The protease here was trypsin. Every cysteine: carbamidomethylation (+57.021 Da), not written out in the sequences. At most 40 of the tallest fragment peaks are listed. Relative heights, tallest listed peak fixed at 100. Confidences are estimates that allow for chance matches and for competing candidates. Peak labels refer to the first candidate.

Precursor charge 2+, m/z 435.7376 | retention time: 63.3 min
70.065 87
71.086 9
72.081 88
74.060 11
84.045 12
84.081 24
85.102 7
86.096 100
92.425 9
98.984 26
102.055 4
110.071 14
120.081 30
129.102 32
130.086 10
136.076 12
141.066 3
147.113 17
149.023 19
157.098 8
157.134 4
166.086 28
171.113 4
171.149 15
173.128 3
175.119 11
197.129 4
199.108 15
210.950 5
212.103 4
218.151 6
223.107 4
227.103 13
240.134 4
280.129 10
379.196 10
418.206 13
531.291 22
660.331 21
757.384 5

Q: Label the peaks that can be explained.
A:
m/z 86.096: imm(L/I)
m/z 70.065: imm(P)
m/z 531.291: y4+
m/z 660.331: y5+
m/z 418.206: y3+
m/z 84.045: imm(E-H2O)
m/z 175.119: y1+
m/z 379.196: y6++
m/z 757.384: y6+
m/z 102.055: imm(E)

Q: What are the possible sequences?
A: LPELNER - near certain, 98%

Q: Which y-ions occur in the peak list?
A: y1, y3, y4, y5 and y6.